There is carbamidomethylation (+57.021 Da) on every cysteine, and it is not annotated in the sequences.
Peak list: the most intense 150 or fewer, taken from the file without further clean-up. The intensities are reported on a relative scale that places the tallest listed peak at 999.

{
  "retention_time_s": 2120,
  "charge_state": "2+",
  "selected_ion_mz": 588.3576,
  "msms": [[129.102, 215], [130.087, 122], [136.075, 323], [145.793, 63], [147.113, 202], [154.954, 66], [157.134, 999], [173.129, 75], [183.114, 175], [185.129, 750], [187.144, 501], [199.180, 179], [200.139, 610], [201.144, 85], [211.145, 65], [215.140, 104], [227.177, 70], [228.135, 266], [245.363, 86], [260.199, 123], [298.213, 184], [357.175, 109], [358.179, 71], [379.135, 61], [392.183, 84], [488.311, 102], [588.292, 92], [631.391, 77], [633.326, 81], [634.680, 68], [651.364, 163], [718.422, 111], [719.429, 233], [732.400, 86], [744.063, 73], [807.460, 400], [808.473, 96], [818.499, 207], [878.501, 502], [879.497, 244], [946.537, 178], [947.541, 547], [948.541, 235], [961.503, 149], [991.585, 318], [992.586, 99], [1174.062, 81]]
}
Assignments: 147.113: y1 +K; 260.199: y2 +I; 488.311: y4 +EV; 651.364: y5 +Y; 807.460: y7 +GV; 878.501: y8 +A; 991.585: y9 +L; 185.129: b2 +AI; 298.213: b3 +L; 129.102: y1-H2O; 130.087: y1-NH3; 157.134: a2; 199.180: int(IL-CO); 227.177: int(IL); 228.135: int(AGV); 392.183: int(VYE); 136.075: imm Y; 879.497: y8 isotope; 992.586: y9 isotope
Peptide candidates:
#1 AILAGVYEVIK [0.99]
Cleavages seen: 7 of 10

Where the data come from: Experimental condition: organism: Plasmodium falciparum; strain: NF54; extract: streptavidin pull-down of biotinylated proteins; method: nanoLC-MS/MS Orbitrap Exploris 480 DDA positive mode. Peptides were generated by digestion with trypsin. Peptide fragmentation: HCD.